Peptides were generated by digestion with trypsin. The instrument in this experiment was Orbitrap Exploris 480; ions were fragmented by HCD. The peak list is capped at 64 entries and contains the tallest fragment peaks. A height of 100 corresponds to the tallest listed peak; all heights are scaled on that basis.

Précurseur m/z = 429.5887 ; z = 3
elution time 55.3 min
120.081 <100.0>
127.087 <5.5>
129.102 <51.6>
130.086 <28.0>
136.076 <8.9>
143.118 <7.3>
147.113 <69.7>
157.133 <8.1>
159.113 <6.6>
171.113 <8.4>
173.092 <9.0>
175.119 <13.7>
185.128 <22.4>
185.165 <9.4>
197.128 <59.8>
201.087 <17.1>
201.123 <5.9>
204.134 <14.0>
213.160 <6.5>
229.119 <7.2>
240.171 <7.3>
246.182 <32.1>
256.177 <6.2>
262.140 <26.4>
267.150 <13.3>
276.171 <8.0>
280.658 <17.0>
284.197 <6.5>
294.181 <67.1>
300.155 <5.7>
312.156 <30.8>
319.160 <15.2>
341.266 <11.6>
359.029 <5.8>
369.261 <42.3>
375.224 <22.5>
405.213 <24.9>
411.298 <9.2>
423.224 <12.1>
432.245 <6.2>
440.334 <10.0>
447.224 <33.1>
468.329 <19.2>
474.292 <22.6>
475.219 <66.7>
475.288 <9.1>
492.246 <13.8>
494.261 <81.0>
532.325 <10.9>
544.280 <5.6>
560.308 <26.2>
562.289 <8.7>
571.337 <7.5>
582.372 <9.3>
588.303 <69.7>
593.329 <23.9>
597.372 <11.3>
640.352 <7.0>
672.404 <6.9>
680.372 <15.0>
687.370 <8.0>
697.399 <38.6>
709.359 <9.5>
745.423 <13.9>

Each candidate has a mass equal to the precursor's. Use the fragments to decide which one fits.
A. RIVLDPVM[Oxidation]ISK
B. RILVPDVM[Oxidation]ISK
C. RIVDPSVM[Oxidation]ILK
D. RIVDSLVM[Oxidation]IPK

RIVLDPVM[Oxidation]ISK (A). b and y ions matched in the spectrum: 5 for A, 3 for B, 2 for C and 2 for D.

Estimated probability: 99%
Identified fragments: 147.11 -> y1; 494.26 -> y4; 593.33 -> y5; 369.26 -> b3; 597.37 -> b5; 129.10 -> y1-H2O; 130.09 -> y1-NH3; 127.09 -> b2-NH3 2+; 341.27 -> a3; 312.16 -> DPV internal; 447.22 -> VM[Oxidation]IS internal; 544.28 -> PVM[Oxidation]IS internal